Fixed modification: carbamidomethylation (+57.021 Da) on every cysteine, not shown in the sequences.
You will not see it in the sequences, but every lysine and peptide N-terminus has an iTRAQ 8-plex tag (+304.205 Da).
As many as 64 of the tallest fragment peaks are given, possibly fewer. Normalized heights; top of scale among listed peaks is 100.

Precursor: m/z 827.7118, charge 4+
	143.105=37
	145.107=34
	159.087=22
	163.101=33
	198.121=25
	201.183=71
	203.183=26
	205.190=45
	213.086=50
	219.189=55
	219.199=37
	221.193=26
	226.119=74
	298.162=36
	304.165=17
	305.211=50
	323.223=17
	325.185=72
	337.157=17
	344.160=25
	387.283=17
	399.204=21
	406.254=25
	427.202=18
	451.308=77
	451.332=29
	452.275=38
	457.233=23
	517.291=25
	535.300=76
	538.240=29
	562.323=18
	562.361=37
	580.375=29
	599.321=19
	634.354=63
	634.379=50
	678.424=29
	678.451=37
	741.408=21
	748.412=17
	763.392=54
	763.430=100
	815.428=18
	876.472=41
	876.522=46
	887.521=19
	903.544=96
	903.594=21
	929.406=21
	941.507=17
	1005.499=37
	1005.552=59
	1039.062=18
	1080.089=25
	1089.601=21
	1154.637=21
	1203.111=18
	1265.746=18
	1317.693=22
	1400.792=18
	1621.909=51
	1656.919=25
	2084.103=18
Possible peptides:
1. TEVELEPSKPDLETVEPQVQK (fairly high, 90%)
PTMs: only the fixed ones; Monoisotopic mass: 3306.8327 Da; Mass error: -4.4 ppm; Explained intensity: 32%; Bonds covered: 8 of 20; Protein: CBM20 domain-containing protein (Ahy_B02g061162, A0A445AKG0); Precursor neutral mass: 3306.818 Da
Annotated peaks: 305.211 cleaved tag; 325.185 int PQV; 406.254 b1; 451.308 y1; 452.275 y5²⁺; 517.291 b2-H2O; 535.300 b2; 562.361 y2-NH3; 634.379 b3; 678.451 y3; 903.544 y5; 1005.552 b6; 1080.089 b14-H2O²⁺; 1621.909 b9

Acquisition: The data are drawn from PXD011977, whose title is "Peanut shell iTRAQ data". Species sampled: Arachis hypogaea. Conditions of this sample: run type: fraction series; material: shell; extract: high-pH reversed-phase peptide fraction; itraq channels: mixed treatment conditions. Proteins were cut into peptides with trypsin. Recorded on TripleTOF 5600.